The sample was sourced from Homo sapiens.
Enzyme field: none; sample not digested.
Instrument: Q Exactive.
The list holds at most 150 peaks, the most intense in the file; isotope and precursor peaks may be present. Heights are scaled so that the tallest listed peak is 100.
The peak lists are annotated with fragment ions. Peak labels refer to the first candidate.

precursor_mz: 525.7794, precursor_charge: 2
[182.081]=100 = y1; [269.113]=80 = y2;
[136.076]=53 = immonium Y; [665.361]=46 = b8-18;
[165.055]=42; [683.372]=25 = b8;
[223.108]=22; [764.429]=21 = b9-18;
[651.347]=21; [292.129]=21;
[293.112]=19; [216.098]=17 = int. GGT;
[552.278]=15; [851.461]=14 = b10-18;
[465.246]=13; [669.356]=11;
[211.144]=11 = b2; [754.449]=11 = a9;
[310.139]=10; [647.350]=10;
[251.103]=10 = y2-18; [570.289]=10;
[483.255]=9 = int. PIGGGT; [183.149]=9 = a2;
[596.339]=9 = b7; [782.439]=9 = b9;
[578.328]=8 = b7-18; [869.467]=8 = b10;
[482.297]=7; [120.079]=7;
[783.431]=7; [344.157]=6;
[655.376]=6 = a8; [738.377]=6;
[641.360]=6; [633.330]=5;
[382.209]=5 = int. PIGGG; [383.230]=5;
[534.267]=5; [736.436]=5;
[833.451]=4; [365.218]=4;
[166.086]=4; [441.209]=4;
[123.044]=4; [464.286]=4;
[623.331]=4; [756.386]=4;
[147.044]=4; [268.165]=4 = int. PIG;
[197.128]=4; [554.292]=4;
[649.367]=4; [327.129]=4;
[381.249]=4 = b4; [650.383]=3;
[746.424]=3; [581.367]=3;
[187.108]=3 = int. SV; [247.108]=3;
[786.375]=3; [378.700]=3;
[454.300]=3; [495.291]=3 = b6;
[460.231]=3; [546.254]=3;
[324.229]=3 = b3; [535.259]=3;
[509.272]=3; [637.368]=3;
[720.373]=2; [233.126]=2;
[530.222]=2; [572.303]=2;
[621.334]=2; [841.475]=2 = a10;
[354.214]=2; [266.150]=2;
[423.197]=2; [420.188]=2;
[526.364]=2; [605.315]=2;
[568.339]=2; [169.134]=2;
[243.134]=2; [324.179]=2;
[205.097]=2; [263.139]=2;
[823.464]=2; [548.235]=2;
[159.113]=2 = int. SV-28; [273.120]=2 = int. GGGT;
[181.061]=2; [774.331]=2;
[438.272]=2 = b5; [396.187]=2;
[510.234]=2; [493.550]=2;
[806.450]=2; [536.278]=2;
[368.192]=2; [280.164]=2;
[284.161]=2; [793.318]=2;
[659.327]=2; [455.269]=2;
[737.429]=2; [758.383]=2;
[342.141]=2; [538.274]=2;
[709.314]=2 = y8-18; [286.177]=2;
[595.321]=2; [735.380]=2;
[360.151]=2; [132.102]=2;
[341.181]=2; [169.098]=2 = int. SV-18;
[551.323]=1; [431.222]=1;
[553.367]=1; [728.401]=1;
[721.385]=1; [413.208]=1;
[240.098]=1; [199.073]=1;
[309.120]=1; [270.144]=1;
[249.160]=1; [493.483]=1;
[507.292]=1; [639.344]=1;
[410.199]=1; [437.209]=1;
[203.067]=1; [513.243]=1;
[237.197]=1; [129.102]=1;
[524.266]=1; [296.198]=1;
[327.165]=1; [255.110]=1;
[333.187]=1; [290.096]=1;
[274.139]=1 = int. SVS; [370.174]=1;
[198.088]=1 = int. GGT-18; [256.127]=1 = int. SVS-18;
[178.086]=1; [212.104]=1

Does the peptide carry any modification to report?
No, there is none to report.

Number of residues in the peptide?
The peptide has 11 residues.

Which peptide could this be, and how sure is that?
IPIGGGTSVSY
Match confidence: firm
Alternative assignments: n/a
Apparently also in the isolation window: VPVSVVSDSY [z=2] - 197.13: b2, 296.20: b3, 383.23: b4, 482.30: b5, 581.37: b6